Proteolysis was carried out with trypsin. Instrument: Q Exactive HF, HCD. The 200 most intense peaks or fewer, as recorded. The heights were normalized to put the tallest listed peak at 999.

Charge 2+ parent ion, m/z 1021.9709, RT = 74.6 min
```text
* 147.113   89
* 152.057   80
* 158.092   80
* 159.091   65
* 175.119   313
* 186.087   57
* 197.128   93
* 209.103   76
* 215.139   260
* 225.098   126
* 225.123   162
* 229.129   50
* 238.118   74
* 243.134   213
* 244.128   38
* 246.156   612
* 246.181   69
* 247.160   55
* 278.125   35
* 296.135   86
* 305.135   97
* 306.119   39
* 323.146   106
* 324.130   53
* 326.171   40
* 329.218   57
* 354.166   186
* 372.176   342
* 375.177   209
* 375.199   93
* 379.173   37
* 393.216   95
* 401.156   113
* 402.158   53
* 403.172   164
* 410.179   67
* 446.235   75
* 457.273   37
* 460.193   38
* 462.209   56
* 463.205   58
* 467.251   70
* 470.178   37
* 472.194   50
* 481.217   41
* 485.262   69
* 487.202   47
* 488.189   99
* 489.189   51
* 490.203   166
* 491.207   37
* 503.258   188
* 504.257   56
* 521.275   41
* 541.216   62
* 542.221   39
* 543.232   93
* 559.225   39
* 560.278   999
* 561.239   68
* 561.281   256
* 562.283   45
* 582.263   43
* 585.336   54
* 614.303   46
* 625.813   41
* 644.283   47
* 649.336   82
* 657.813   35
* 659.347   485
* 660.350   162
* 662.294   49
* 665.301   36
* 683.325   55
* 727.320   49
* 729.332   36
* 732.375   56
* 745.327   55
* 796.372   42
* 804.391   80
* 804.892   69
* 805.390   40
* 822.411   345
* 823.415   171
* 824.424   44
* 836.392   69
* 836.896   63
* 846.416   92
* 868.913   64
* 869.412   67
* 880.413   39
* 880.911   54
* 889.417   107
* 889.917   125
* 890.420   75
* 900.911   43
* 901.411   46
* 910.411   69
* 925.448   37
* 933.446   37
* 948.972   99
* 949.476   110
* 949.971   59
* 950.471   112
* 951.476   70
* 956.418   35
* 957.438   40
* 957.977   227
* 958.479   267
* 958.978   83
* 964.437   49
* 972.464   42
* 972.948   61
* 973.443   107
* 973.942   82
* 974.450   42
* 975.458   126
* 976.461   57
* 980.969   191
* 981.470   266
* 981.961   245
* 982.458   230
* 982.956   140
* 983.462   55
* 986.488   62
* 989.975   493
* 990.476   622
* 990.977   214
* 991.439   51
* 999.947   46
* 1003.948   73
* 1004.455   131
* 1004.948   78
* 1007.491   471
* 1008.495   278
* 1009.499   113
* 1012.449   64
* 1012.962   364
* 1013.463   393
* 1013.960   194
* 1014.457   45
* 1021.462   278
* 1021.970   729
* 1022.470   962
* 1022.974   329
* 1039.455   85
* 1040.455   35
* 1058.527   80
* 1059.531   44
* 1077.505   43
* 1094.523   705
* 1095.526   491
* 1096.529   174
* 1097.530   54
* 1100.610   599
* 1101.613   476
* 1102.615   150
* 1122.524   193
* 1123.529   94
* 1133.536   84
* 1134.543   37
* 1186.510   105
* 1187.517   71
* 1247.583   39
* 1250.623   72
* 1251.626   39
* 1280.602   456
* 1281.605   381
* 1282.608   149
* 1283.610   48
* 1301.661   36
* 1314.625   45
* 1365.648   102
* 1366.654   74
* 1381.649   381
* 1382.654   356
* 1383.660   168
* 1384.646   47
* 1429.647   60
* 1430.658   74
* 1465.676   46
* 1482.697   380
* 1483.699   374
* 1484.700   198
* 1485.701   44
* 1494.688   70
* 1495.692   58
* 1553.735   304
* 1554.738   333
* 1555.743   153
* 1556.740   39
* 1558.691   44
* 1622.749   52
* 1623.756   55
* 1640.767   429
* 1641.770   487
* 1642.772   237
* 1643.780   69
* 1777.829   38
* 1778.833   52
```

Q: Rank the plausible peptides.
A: {"EIELEDKFENM[Oxidation]GAQM[Oxidation]VK": "near certain, 99%"}

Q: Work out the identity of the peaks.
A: 1022.470 (prec++ M+1), 1021.970 (prec++), 990.476 (prec-CH4SO++ M+1), 989.975 (prec-CH4SO++), 1013.463 (prec-H2O++ M+1), 1012.962 (prec-H2O++), 372.176 (b3), 1022.974 (prec++ M+2), 215.139 (a2), 990.977 (prec-CH4SO++ M+2), 243.134 (b2), 1013.960 (prec-H2O++ M+2), 1122.524 (y10-CH4SO), 354.166 (b3-H2O), 225.123 (b2-H2O), 975.458 (y9-CH4SO), 1365.648 (y12-CH4SO), 393.216 (y3), 1123.529 (y10-CH4SO M+1), 846.416 (y8-CH4SO), 147.113 (y1), 1039.455 (y9), 1133.536 (b9), 649.336 (y6), 804.391 (y14-CH4SO++), 1430.658 (y12 M+1), 1366.654 (y12-CH4SO M+1), 1250.623 (y11-CH4SO), 467.251 (b4-H2O), 1494.688 (y13-CH4SO), 246.181 (y2), 910.411 (y8), 485.262 (b4), 836.392 (y14++), 804.892 (y14-CH4SO++ M+1), 869.412 (y15-CH4SO++ M+1), 868.913 (y15-CH4SO++), 836.896 (y14++ M+1), 986.488 (b8-H2O), 1429.647 (y12), 1495.692 (y13-CH4SO M+1), 329.218 (y3-CH4SO), 976.461 (y9-CH4SO M+1), 732.375 (y7-CH4SO), 585.336 (y6-CH4SO), 901.411 (y15++ M+1), 614.303 (b5), 1014.457 (prec-H2O++ M+3), 1314.625 (y11), 1558.691 (y13), 900.911 (y15++), 796.372 (y7), 625.813 (y11-CH4SO++), 521.275 (y4), 805.390 (y14-CH4SO++ M+2), 1251.626 (y11-CH4SO M+1), 1247.583 (b10), 457.273 (y4-CH4SO), 1134.543 (b9 M+1), 729.332 (b6), 657.813 (y11++), 1040.455 (y9 M+1)

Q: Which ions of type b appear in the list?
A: b2, b3, b4, b5, b6, b9 and b10.

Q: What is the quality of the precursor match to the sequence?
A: The calculated m/z is 1021.9741, so the error is -3.1 ppm.

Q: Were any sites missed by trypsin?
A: 1 in total, after K7.